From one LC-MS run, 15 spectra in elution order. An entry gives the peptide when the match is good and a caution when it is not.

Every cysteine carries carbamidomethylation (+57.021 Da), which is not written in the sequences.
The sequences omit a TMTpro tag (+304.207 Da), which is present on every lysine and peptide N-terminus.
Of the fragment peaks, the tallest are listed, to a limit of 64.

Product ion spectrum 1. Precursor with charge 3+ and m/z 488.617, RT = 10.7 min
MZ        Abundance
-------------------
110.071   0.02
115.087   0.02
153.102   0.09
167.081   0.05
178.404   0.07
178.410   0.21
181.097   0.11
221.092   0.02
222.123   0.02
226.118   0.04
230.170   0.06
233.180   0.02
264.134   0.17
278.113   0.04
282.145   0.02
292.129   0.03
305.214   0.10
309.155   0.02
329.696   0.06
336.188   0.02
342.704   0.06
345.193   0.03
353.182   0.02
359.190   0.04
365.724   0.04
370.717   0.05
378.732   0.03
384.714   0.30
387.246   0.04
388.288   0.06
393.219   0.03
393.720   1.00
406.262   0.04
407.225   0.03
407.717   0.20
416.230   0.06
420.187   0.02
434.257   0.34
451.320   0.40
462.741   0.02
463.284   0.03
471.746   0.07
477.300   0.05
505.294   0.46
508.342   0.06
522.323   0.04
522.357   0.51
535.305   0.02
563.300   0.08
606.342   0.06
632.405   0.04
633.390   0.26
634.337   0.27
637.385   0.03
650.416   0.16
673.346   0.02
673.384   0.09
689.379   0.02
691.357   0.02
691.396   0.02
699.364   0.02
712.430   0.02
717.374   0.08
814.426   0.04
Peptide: EAET[-18.0106]PQAK, 0.90
Modified residues: dehydration on T4
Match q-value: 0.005
Protein match: Nucleolar and coiled-body phosphoprotein 1 (NOLC1, Q14978)
Organism: Homo sapiens
Identified fragments:
  522.357 y(2)
  505.294 b(2)
  451.320 y(1)
  434.257 b(1)
  634.337 b(3)
  633.390 y(3)-NH3
  650.416 y(3)
  181.097 int(T[-18.0106]P)
  305.214 intact tag
  153.102 int(T[-18.0106]P-CO)
  717.374 b(4)
  606.342 a(3)
  477.300 a(2)
  226.118 int(PQ)
  406.262 a(1)
  814.426 b(5)
  632.405 y(3)-H2O
  365.724 y(4)-NH3²⁺
  699.364 b(4)-H2O
  689.379 a(4)
  309.155 int(T[-18.0106]PQ)

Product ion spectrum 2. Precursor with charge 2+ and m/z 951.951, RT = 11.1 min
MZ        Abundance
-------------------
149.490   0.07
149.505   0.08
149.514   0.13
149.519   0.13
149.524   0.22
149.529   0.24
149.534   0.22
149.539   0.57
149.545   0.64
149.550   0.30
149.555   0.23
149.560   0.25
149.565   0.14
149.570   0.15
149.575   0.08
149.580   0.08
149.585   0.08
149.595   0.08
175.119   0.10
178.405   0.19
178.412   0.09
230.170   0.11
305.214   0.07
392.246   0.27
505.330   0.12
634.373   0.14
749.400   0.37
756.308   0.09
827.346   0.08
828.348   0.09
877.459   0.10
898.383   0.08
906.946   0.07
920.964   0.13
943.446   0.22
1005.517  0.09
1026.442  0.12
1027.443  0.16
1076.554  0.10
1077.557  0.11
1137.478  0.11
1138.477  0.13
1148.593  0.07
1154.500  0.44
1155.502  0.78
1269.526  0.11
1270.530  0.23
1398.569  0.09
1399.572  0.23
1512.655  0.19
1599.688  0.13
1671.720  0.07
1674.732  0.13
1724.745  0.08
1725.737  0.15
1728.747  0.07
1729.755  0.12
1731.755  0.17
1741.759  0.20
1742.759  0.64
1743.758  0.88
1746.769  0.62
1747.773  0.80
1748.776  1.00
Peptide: SIEDQGAAAGGYCGSR, 0.99
Modified residues: only the fixed ones
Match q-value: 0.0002
Protein match: Neutral amino acid transporter B(0) (SLC1A5, Q15758)
Organism: Homo sapiens
Identified fragments:
  1154.500 y(12)
  749.400 b(4)
  392.246 b(1)
  634.373 b(3)
  1138.477 y(12)-NH3 iso1
  1026.442 y(11)
  505.330 b(2)
  1077.557 b(8) iso1
  1269.526 y(13)
  1137.478 y(12)-NH3
  1076.554 b(8)
  877.459 b(5)
  175.119 y(1)
  1005.517 b(7)
  1398.569 y(14)
  756.308 y(7)
  828.348 y(8) iso1
  827.346 y(8)
  898.383 y(9)
  305.214 intact tag

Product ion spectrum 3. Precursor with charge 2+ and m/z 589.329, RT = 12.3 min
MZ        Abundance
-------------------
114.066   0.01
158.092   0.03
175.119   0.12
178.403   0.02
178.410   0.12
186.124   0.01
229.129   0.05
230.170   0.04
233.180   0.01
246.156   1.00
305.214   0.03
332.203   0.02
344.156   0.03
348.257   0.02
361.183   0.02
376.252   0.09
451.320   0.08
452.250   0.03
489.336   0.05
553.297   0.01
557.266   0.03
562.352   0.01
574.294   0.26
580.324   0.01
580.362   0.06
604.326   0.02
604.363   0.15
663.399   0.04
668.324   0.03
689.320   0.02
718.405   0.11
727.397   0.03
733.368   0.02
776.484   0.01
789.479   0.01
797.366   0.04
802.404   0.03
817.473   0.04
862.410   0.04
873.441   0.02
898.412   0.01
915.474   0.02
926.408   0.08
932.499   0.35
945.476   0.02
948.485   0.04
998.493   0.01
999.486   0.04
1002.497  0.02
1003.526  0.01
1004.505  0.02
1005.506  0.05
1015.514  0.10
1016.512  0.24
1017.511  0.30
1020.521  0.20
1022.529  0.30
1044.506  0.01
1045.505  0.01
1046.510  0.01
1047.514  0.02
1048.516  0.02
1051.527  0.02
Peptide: ALDNVDAR, 0.99
Modified residues: only the fixed ones
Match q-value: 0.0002
Protein match: Ubiquitin-like modifier-activating enzyme 1 (UBA1, P22314)
Organism: Homo sapiens
Identified fragments:
  246.156 y(2)
  932.499 b(6)
  574.294 y(5)
  604.363 b(3)
  175.119 y(1)
  718.405 b(4)
  376.252 b(1)
  489.336 b(2)
  229.129 y(2)-NH3
  817.473 b(5)
  158.092 y(1)-NH3
  802.404 y(7)
  305.214 intact tag
  344.156 y(3)-NH3
  557.266 y(5)-NH3
  689.320 y(6)
  361.183 y(3)
  348.257 a(1)
  915.474 b(6)-NH3
  789.479 a(5)
  580.324 p-H2O²⁺

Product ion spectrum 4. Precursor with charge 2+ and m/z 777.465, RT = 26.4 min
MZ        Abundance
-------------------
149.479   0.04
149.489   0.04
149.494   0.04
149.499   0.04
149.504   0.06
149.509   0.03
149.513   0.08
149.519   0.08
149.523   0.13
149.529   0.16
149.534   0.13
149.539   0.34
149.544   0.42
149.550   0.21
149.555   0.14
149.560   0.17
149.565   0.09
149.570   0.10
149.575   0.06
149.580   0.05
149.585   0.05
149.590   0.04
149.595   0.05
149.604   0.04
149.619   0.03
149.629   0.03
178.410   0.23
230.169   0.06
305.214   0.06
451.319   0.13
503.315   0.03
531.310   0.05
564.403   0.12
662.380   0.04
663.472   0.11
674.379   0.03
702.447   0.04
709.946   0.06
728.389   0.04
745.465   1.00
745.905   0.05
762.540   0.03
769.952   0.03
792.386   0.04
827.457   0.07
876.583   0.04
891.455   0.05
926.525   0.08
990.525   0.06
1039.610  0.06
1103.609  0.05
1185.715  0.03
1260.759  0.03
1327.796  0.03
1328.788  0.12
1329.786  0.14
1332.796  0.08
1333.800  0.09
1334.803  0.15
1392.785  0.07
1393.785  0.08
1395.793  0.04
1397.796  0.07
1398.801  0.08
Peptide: PEM[+15.9949]NVVLK, 0.90
Modified residues: oxidation on M3
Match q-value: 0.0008
Protein match: Puromycin-sensitive aminopeptidase (NPEPPS, P55786)
Organism: Homo sapiens
Identified fragments:
  745.465 p-CH4SO²⁺
  451.319 y(1)
  564.403 y(2)
  663.472 y(3)
  926.525 b(6)-CH4SO
  827.457 b(5)-CH4SO
  990.525 b(6)
  1039.610 b(7)-CH4SO
  305.214 intact tag
  891.455 b(5)
  531.310 b(2)
  1103.609 b(7)
  728.389 b(4)-CH4SO
  876.583 y(5)
  792.386 b(4)
  762.540 y(4)
  503.315 a(2)

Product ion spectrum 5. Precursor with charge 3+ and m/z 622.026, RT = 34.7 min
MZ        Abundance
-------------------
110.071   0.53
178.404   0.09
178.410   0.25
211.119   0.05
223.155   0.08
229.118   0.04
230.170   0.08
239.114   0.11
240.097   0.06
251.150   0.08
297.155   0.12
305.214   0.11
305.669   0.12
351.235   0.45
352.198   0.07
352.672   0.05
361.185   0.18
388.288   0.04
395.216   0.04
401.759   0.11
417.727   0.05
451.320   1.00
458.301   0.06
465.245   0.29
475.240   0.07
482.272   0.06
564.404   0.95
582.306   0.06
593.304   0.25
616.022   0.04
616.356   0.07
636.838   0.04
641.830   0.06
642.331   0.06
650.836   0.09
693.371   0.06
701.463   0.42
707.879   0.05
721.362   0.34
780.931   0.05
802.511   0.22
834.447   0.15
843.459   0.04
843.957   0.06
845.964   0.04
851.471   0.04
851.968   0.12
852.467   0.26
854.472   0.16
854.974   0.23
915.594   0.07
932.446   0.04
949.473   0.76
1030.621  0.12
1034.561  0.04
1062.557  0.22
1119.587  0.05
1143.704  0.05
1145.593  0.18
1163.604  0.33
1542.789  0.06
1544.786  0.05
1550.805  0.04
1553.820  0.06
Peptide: CQQLDLTHLK, 0.99
Modified residues: only the fixed ones
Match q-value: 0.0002
Protein match: ATP-binding cassette sub-family E member 1 (ABCE1, P61221)
Organism: Homo sapiens
Identified fragments:
  451.320 y(1)
  564.404 y(2)
  949.473 b(5)
  110.071 imm H
  351.235 y(3)²⁺
  701.463 y(3)
  721.362 b(3)
  1163.604 b(7)
  465.245 b(1)
  593.304 b(2)
  1062.557 b(6)
  802.511 y(4)
  1145.593 b(7)-H2O
  834.447 b(4)
  1030.621 y(6)
  401.759 y(4)²⁺
  239.114 int(TH)
  305.214 intact tag
  650.836 b(8)²⁺
  251.150 int(HL)
  223.155 int(HL-CO)
  915.594 y(5)
  616.356 p-H2O³⁺ iso1
  352.198 int(LTH)
  642.331 b(8)-H2O²⁺ iso1
  641.830 b(8)-H2O²⁺
  693.371 a(3)
  458.301 y(5)²⁺
  211.119 int(TH-CO)
  1143.704 y(7)
  616.022 p-H2O³⁺
  229.118 int(LD)
  1034.561 a(6)
  932.446 b(5)-NH3

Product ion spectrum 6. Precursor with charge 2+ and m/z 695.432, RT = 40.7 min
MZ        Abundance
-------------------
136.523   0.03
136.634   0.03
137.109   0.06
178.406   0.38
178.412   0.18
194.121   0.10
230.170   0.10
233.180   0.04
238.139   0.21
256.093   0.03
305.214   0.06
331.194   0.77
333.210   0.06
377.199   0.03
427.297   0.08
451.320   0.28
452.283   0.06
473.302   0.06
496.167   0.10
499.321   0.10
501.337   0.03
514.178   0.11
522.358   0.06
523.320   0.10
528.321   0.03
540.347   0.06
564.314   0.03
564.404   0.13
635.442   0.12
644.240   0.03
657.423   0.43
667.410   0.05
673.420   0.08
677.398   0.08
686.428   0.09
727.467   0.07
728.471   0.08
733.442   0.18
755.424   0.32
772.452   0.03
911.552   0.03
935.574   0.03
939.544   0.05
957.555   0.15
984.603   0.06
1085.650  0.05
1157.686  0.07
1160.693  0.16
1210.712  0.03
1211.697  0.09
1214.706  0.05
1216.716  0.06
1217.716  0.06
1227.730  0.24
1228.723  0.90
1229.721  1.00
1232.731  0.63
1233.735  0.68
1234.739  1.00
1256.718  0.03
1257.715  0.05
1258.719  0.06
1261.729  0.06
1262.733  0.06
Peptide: TLVDIAK, carrying a sodium ion in place of a proton (+21.982 Da) at an undetermined site, 0.40
Identified fragments:
  755.424 b(4)
  451.320 y(1)
  635.442 y(3)
  686.428 p-H2O²⁺
  522.358 y(2)
  984.603 y(6)
  305.214 intact tag
  939.544 b(6)
  772.452 y(4)
  911.552 a(6)
  501.337 b(2)-H2O

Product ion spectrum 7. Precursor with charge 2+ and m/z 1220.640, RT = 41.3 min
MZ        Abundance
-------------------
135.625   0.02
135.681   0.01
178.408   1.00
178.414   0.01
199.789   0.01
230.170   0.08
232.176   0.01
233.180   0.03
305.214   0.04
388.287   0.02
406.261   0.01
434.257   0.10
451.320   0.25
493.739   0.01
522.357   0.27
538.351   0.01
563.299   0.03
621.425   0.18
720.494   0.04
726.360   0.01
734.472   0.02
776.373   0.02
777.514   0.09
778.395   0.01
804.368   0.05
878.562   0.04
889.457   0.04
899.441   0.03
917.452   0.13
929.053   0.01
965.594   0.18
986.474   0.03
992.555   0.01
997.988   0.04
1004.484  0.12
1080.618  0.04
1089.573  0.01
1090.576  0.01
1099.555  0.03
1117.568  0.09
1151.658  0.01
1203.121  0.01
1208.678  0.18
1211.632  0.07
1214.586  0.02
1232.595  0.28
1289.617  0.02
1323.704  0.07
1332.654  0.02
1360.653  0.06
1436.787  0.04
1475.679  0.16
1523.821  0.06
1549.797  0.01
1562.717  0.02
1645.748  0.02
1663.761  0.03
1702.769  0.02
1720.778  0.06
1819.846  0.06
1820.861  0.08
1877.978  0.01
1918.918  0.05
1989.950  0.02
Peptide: EED[-18.0106]GSLSLDGADSTGVVAK, 0.55 / EEDGS[-18.0106]LSLDGADSTGVVAK, 0.30
Protein match: Transcription intermediary factor 1-beta (TRIM28, Q13263)
Organism: Homo sapiens
Identified fragments for the first candidate:
  1232.595 b(9)
  522.357 y(2)
  451.320 y(1)
  621.425 y(3)
  965.594 y(7)
  1208.678 y(10)
  1475.679 b(12)
  917.452 b(6)
  1004.484 b(7)
  434.257 b(1)
  1117.568 b(8)
  777.514 y(5)
  1820.861 b(16) iso1
  1211.632 p-H2O²⁺
  1323.704 y(11)
  1523.821 y(13)
  1819.846 b(16)
  1720.778 b(15)
  1360.653 b(11)
  804.368 b(5)
  1918.918 b(17)
  305.214 intact tag
  1080.618 y(8)
  1436.787 y(12)
  889.457 a(6)
  878.562 y(6)
  720.494 y(4)
  986.474 b(7)-H2O
  1099.555 b(8)-H2O
  899.441 b(6)-H2O
  1663.761 b(14)
  563.299 b(2)
  1645.748 b(14)-H2O
  1289.617 b(10)
  1989.950 b(18)
  1562.717 b(13)
  776.373 a(5)
  1214.586 b(9)-H2O
  1332.654 a(11)
  1702.769 b(15)-H2O
  1090.576 a(8) iso1
  406.261 a(1)
  1089.573 a(8)
  1151.658 y(9)
  1877.978 y(17)

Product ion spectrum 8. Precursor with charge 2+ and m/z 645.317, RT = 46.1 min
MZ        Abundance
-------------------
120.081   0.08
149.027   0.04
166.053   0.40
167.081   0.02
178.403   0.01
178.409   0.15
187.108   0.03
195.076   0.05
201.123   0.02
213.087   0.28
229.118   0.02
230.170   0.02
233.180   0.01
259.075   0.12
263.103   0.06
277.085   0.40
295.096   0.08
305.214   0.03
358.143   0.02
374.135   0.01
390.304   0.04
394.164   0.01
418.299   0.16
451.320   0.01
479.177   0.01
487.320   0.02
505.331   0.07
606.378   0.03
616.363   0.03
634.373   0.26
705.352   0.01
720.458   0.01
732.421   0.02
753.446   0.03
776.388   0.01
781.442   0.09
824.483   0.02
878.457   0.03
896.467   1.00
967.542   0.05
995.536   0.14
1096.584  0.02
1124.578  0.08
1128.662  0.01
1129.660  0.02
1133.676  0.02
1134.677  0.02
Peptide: LSEFDVEM[+15.9949], 0.99
Modified residues: oxidation on M8
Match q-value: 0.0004
Protein match: Thimet oligopeptidase (THOP1, P52888)
Organism: Homo sapiens
Identified fragments:
  896.467 b(5)
  166.053 y(1)
  277.085 y(2)-H2O
  634.373 b(3)
  418.299 b(1)
  995.536 b(6)
  781.442 b(4)
  295.096 y(2)
  120.081 imm F
  1124.578 b(7)
  505.331 b(2)
  263.103 int(FD)
  967.542 a(6)
  390.304 a(1)
  606.378 a(3)
  878.457 b(5)-H2O
  753.446 a(4)
  616.363 b(3)-H2O
  305.214 intact tag
  487.320 b(2)-H2O
  229.118 int(VE)
  1096.584 a(7)
  201.123 int(VE-CO)
  394.164 y(3)
  479.177 int(SEFD)

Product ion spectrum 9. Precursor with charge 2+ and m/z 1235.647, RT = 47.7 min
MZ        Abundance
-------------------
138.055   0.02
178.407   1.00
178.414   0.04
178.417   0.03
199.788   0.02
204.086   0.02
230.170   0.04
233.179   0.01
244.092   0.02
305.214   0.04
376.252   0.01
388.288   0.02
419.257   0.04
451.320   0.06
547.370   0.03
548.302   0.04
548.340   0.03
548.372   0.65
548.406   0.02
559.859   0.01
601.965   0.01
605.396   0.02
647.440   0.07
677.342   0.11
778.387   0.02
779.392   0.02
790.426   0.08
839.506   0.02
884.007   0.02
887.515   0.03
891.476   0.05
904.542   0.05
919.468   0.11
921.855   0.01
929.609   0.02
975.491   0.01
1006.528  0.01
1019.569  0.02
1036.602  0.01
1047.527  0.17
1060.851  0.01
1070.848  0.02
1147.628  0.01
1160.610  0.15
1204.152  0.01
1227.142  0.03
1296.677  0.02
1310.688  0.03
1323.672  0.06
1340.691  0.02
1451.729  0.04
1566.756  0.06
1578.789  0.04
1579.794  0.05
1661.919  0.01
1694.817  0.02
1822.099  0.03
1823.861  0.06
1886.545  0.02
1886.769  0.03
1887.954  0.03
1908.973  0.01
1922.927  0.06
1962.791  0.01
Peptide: NEELEQLYQDQEVPK, 0.99
Modified residues: only the fixed ones
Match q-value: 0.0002
Protein match: Pyridoxine-5'-phosphate oxidase (PNPO, Q9NVS9)
Organism: Homo sapiens
Identified fragments:
  548.372 y(2)
  1047.527 b(6)
  1160.610 b(7)
  677.342 b(3)
  919.468 b(5)
  790.426 b(4)
  647.440 y(3)
  1823.861 b(12)
  451.320 y(1)
  1566.756 b(10)
  1323.672 b(8)
  1922.927 b(13)
  891.476 a(5)
  904.542 y(5)
  1451.729 b(9)
  305.214 intact tag
  548.302 b(2)
  419.257 b(1)
  1227.142 p-NH3²⁺
  887.515 y(5)-NH3
  1310.688 y(8)
  1019.569 y(6)
  1694.817 b(11)
  244.092 int(QD)
  1147.628 y(7)

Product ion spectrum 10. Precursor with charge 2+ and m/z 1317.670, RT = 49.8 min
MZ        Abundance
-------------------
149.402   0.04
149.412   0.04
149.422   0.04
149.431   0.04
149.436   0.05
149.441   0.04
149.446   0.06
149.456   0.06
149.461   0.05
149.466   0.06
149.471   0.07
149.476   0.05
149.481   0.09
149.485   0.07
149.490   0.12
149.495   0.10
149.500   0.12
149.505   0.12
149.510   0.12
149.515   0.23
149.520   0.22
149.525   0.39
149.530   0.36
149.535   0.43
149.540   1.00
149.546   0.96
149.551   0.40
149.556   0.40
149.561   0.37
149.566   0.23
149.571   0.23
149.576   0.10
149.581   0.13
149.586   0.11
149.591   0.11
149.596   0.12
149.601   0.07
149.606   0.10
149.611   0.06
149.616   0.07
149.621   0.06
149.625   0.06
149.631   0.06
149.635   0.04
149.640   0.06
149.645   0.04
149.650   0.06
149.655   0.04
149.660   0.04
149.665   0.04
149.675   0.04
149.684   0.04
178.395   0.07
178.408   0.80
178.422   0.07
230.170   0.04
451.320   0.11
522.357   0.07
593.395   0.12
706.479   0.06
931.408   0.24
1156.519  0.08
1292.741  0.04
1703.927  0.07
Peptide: DDANND[-18.0106]PQWSEEQLIAAK, 0.15 / D[-18.0106]DANNDPQWSEEQLIAAK, 0.10 / DD[-18.0106]ANNDPQWSEEQLIAAK, 0.10
Identified fragments for the first candidate:
  931.408 b(6)
  593.395 y(3)
  451.320 y(1)
  1156.519 b(8)
  522.357 y(2)
  1703.927 y(12)
  706.479 y(4)
  1292.741 y(9)

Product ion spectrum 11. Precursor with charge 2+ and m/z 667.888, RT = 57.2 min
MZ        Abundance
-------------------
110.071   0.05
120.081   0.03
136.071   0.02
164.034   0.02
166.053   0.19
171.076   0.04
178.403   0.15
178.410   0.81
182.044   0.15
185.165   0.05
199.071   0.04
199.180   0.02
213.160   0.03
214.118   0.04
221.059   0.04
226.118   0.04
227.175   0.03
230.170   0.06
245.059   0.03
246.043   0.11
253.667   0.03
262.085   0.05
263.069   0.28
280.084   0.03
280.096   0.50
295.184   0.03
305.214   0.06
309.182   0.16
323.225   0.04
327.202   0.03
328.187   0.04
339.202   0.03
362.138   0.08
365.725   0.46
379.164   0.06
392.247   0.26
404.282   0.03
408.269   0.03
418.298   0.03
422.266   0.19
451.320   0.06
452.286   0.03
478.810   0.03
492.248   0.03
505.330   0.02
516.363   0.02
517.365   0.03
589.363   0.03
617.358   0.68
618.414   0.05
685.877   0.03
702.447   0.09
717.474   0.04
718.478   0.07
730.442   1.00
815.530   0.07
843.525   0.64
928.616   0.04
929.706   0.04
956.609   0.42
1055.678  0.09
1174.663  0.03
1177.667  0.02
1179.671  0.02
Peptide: SPQLILVNM[+15.9949], 0.99
Modified residues: oxidation on M9
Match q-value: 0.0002
Protein match: Ribosome-recycling factor, mitochondrial (MRRF, Q96E11)
Organism: Homo sapiens
Identified fragments:
  730.442 b(4)
  617.358 b(3)
  843.525 b(5)
  280.096 y(2)
  956.609 b(6)
  263.069 y(2)-NH3
  392.247 b(1)
  166.053 y(1)
  1055.678 b(7)
  702.447 a(4)
  362.138 y(3)-NH3
  815.530 a(5)
  379.164 y(3)
  305.214 intact tag
  185.165 int(LV-CO)
  262.085 y(2)-H2O
  928.616 a(6)
  226.118 int(PQ)
  214.118 int(VN)
  452.286 int(PQLI)
  227.175 int(LI)
  492.248 y(4)
  589.363 a(3)
  213.160 int(LV)
  339.202 int(PQL)
  327.202 int(LVN)
  199.180 int(LI-CO)

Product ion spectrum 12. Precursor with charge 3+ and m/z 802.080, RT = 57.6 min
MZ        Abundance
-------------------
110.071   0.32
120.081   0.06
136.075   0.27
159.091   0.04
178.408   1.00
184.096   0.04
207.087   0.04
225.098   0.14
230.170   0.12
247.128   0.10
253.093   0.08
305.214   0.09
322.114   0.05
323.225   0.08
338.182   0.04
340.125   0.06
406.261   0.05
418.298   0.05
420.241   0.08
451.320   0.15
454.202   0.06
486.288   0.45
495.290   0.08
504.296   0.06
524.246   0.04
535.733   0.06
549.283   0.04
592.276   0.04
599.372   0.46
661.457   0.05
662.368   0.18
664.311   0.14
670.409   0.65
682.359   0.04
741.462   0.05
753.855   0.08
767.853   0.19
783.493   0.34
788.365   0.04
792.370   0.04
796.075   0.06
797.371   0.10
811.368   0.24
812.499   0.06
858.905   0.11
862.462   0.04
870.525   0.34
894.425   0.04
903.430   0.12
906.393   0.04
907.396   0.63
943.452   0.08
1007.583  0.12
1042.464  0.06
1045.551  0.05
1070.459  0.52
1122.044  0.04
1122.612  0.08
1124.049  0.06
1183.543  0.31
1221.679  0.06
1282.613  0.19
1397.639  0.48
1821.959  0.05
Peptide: EDLGAPEGMGTGSKAGYR, 0.30
Identified fragments:
  136.075 imm Y
  662.368 b(3)
  305.214 intact tag
  796.075 p-H2O³⁺
  406.261 a(1)
  549.283 b(2)
  338.182 y(2)

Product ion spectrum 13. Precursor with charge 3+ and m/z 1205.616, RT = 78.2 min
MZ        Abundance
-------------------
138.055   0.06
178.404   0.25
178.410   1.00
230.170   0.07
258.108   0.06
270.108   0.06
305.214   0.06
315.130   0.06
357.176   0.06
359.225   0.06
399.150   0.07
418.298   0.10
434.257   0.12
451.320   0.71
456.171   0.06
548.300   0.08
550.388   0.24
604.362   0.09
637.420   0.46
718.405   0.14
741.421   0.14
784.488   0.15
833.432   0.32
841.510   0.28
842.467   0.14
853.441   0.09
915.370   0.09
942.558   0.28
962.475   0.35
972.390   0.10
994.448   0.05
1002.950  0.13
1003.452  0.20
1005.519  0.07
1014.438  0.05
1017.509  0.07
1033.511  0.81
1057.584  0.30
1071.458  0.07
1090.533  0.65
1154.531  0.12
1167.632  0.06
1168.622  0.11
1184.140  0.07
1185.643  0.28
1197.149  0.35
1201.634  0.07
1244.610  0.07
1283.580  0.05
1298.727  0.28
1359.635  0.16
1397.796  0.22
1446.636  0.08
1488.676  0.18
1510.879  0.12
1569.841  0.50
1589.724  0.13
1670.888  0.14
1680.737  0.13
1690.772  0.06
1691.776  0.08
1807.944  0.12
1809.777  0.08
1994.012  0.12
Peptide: ENGLDEAGPGDETTGQEVIVIQDTGFSVK selected as M+1, 0.98
Modified residues: only the fixed ones
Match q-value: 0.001
Protein match: Clustered mitochondria protein homolog (CLUH, O75153)
Organism: Homo sapiens
Identified fragments:
  1033.511 b(7)
  451.320 y(1)
  1090.533 b(8)
  637.420 y(3)
  962.475 b(6)
  833.432 b(5)
  1057.584 y(7)
  841.510 y(5)
  1298.727 y(9)
  942.558 y(6)
  1185.643 y(8)
  550.388 y(2)
  1397.796 y(10)
  1488.676 b(12)
  1359.635 b(11)
  784.488 y(4)
  718.405 b(4)
  1589.724 b(13)
  434.257 b(1)
  1510.879 y(11)
  1168.622 y(8)-NH3
  548.300 b(2)
  1691.776 b(14) iso1
  1244.610 b(10)
  399.150 int(PGDE)
  1005.519 a(7)
  305.214 intact tag
  1690.772 b(14)
  357.176 int(QEV)
  315.130 int(GQE)
  1167.632 y(8)-H2O
  258.108 int(QE)
  270.108 int(PGD)

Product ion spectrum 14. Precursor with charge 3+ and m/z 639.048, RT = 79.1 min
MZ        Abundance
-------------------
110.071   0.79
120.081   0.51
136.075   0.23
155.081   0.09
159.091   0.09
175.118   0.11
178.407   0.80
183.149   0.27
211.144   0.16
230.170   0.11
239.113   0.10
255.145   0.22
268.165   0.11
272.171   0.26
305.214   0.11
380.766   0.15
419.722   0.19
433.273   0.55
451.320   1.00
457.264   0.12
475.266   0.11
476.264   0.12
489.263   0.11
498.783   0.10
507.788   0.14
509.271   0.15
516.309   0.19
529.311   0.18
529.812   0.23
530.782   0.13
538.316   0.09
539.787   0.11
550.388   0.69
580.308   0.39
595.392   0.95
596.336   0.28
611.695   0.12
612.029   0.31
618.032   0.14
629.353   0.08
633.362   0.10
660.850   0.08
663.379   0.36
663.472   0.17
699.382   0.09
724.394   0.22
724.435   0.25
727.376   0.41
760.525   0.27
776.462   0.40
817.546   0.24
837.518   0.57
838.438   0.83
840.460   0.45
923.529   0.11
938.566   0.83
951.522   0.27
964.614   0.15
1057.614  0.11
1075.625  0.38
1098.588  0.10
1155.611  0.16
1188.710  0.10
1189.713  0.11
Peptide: QYQNIFGPLVK, 0.99
Modified residues: only the fixed ones
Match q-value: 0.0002
Protein match: Regulator of nonsense transcripts 1 (UPF1, Q92900)
Organism: Homo sapiens
Identified fragments:
  451.320 y(1)
  838.438 b(4)
  550.388 y(2)
  433.273 b(1)
  120.081 imm F
  596.336 b(2)
  760.525 y(4)
  951.522 b(5)
  817.546 y(5)
  136.075 imm Y
  724.394 b(3)
  663.472 y(3)
  1155.611 b(7)
  964.614 y(6)
  380.766 y(4)²⁺
  305.214 intact tag
  268.165 int(GPL)
  923.529 a(5)
  1098.588 b(6)

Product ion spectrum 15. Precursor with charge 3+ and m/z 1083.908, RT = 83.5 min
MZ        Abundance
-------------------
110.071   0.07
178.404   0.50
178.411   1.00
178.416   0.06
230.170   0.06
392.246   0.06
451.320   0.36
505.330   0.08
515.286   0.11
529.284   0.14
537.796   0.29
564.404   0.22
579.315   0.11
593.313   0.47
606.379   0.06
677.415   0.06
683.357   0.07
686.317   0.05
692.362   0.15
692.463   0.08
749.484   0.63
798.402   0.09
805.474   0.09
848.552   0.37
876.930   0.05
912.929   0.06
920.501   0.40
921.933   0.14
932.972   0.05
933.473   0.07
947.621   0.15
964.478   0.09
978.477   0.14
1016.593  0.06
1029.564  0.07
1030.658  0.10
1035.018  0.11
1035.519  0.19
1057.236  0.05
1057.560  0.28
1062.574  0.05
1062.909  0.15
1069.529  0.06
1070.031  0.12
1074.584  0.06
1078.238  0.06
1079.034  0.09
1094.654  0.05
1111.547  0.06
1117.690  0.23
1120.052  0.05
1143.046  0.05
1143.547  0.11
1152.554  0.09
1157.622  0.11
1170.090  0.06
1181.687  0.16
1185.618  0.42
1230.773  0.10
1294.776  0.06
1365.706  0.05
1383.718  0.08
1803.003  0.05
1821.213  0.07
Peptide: SITAQDHQPTPDSCIISM[+15.9949]VVGQLK, 0.99
Modified residues: oxidation on M18
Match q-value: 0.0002
Protein match: Nuclear transport factor 2 (NUTF2, P61970)
Organism: Homo sapiens
Identified fragments:
  749.484 y(4)
  593.313 b(8)²⁺
  1185.618 b(8)
  920.501 b(6)
  848.552 y(5)
  451.320 y(1)
  1057.560 b(7)
  1117.690 y(8)-CH4SO
  564.404 y(2)
  1035.519 b(16)²⁺ iso1
  1181.687 y(8)
  1062.909 p-CH4SO³⁺ iso1
  947.621 y(6)
  692.362 b(10)²⁺
  978.477 b(15)²⁺
  529.284 b(7)²⁺
  921.933 b(14)²⁺
  1070.031 b(17)-NH3²⁺
  1035.018 b(16)²⁺
  1143.547 b(18)-NH3²⁺
  1157.622 a(8)
  1030.658 y(7)-CH4SO
  1230.773 y(9)-CH4SO
  805.474 b(5)
  798.402 b(12)²⁺
  692.463 y(3)
  505.330 b(2)
  1383.718 b(10)
  683.357 b(10)-H2O²⁺
  110.071 imm H
  1029.564 a(7)
  912.929 b(14)-H2O²⁺
  392.246 b(1)
  1294.776 y(9)
  677.415 b(4)
  1069.529 b(17)-H2O²⁺
  606.379 b(3)
  1078.238 p-NH3³⁺
  1803.003 y(14)-CH4SO
  1094.654 y(7)
  686.317 int(PDSCII)
  1062.574 p-CH4SO³⁺
  1143.046 b(18)-H2O²⁺
  1365.706 b(10)-H2O

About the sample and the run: The sample was sourced from Homo sapiens. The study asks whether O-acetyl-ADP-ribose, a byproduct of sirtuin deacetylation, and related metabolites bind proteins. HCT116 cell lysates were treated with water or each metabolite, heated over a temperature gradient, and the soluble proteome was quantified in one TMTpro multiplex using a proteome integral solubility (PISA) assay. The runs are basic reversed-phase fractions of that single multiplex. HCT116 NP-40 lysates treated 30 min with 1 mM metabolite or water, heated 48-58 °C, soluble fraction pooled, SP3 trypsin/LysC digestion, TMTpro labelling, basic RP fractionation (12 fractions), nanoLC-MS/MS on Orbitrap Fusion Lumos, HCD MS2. Recorded for this sample: strain: HCT116; material: cell lysate; extract: soluble fraction after 48-58 °C heat gradient; multiplexed treatments: water control, O-acetyl-ADP-ribose, ADP-ribose, nicotinamide, NAD, AMP (1 mM each). Digestion protease: trypsin. Spectra from Orbitrap Fusion Lumos, fragmentation method HCD.